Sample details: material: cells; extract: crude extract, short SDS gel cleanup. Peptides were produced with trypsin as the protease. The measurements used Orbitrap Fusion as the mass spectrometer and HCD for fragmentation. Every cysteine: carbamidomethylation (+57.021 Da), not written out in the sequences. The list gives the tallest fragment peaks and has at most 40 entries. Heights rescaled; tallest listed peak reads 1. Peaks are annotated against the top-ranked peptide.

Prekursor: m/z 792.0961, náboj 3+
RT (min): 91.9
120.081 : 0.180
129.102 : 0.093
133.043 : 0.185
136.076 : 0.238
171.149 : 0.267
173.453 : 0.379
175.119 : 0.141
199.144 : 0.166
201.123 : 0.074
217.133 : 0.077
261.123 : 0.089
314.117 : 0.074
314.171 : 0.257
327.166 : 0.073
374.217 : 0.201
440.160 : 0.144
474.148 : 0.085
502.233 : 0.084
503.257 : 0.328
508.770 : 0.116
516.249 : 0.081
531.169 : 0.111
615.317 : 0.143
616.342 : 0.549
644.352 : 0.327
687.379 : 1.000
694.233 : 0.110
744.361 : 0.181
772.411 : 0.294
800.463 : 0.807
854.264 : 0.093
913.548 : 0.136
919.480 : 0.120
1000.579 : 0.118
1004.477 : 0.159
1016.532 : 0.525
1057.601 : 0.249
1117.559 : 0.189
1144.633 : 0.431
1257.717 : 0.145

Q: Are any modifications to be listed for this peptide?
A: No reportable modification.

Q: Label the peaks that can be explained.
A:
- 175.119: y1 +R
- 374.217: y3 +AQ
- 503.257: y4 +E
- 616.342: y5 +I
- 687.379: y6 +A
- 800.463: y7 +I
- 913.548: y8 +L
- 1000.579: y9 +S
- 1057.601: y10 +G
- 1144.633: y11 +S
- 1257.717: y12 +I
- 199.144: b2 +VV
- 314.171: b3 +D
- 502.233: b5 +MG
- 615.317: b6 +I
- 744.361: b7 +E
- 1004.477: b9 +PY
- 1117.559: b10 +L
- 171.149: a2
- 201.123: internal-IS
- 261.123: internal-PY
- 136.076: immonium Y

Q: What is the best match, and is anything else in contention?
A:
  VVDMGIEPYLISGSLIAIEAQR (confidence 0.99)

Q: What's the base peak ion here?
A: Peak m/z 687.379 -> y6: the last 6 residues (AIEAQR), charge 1+.

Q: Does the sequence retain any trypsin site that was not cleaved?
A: Count: 0.

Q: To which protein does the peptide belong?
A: Type II secretion system protein E (SMUL_1489, A0AA86ALP8, Sulfurospirillum multivorans), residues 467 to 488.

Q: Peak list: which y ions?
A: y1, y3, y4, y5, y6, y7, y8, y9, y10, y11 and y12.